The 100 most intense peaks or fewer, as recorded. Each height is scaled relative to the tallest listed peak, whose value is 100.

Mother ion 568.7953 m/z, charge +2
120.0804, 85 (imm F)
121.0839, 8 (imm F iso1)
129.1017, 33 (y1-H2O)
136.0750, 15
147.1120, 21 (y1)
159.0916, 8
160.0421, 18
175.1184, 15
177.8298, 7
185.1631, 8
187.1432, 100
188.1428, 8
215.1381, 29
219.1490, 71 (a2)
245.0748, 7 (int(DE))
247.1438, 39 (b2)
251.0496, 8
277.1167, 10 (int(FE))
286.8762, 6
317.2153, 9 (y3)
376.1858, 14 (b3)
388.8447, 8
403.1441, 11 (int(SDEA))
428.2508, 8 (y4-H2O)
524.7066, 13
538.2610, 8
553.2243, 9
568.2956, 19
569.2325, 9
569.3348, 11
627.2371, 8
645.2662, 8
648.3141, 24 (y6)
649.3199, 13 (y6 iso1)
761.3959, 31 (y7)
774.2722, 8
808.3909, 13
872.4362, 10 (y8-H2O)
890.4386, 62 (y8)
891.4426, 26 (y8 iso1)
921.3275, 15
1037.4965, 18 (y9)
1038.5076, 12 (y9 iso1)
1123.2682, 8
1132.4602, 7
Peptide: VFEISDEAVK
Assignment confidence: 0.99
Close rivals: none
Precursor mass error: -0.1 ppm
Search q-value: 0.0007
Order not fixed by the main ion series: S5-E7, A8-V9

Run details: Taxonomy: Caenorhabditis elegans. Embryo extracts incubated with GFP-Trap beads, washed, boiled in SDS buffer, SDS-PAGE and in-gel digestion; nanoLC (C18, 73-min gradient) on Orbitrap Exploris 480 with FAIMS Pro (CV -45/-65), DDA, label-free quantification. Recorded for this sample: material: embryos; treatment: heat stress (26 °C); extract: GFP-Trap immunoprecipitation. The digesting enzyme was trypsin. Recorded with HCD fragmentation (instrument: Orbitrap Exploris 480).